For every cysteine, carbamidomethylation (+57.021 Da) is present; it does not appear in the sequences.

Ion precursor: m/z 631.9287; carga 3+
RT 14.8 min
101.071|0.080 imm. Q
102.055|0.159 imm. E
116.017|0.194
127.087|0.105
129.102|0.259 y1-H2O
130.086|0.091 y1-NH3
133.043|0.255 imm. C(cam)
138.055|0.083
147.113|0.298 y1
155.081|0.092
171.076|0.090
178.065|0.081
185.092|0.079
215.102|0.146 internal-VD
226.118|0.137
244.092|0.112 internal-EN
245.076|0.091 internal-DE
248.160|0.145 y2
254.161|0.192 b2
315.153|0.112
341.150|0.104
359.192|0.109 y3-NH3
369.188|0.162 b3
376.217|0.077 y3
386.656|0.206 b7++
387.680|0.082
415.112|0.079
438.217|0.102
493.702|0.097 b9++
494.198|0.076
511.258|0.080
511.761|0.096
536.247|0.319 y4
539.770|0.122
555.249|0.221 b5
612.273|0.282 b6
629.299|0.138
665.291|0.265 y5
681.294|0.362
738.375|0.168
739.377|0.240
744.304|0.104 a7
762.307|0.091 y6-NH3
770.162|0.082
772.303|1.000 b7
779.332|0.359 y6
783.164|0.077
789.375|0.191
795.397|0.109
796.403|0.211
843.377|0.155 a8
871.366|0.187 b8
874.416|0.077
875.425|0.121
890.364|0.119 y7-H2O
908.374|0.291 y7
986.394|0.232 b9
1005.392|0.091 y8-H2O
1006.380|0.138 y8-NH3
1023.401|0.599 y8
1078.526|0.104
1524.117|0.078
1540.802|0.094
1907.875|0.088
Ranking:
#1 RPDGEGCVDENECQTK: 99%
Matched intensity: 64%; Bond coverage: 13 of 15; Protein: Fibrillin-1 (FBN1, P35555); Position in protein: 2283-2298; Species: Homo sapiens; Precursor neutral mass: 1892.764 Da

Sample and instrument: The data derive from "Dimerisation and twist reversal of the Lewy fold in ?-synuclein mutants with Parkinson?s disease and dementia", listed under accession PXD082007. The biological source of the sample is Homo sapiens. The protease used was trypsin. Fragmentation used: HCD.